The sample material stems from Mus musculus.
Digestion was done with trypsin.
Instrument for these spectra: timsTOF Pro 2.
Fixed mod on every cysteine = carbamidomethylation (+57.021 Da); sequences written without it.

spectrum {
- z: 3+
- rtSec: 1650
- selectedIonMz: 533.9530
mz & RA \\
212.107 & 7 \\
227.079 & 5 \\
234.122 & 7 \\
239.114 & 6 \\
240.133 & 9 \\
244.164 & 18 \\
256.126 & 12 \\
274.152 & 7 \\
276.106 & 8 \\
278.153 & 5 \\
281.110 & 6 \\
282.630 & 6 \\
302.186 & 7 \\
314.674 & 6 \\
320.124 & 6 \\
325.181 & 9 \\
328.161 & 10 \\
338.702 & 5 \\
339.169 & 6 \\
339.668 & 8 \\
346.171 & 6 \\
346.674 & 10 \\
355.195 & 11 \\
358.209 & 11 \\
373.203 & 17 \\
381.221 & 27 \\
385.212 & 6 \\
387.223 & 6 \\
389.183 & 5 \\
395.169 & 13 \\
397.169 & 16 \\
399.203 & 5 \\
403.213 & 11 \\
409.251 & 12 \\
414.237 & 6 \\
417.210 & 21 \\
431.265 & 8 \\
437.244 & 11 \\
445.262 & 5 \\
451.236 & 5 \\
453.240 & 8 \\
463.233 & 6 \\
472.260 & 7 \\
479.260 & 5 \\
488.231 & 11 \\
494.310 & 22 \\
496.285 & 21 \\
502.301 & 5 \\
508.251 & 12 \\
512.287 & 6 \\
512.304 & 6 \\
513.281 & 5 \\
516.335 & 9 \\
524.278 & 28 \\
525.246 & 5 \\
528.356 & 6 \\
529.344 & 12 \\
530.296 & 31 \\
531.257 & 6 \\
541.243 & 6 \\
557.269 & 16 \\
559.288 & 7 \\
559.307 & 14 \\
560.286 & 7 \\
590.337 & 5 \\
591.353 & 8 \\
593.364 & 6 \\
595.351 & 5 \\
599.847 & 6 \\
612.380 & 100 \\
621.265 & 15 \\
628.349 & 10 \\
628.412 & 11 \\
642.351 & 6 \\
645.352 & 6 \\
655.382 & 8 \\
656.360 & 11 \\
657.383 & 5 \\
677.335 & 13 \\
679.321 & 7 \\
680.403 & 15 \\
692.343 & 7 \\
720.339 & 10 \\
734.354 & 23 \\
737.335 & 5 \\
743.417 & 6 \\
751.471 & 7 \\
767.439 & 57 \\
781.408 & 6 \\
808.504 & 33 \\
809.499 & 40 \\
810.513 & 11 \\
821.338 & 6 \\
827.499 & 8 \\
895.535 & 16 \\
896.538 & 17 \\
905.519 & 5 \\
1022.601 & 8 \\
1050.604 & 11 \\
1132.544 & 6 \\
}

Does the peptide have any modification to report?
Yes: oxidation on M6.

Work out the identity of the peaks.
* 244.16 = y2 +PK
* 381.22 = y3 +H
* 494.31 = y4 +I
* 680.40 = y6 +SV
* 767.44 = y7 +S
* 358.21 = b3 +LPF
* 530.30 = b5 +TA
* 677.34 = b6 +M(ox)
* 734.35 = b7 +G
* 905.52 = y9-H2O
* 512.29 = b5-H2O
* 502.30 = a5

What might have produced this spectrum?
{"LPFTAM(ox)GVSSVIHPK": "98%"}

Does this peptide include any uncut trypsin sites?
No.

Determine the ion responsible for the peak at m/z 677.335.
That peak, m/z 677.335, is b6: the first 6 residues (LPFTAM), charge 1+.

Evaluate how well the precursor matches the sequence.
That is an error of -7.4 ppm, since the calculated m/z is 533.9570.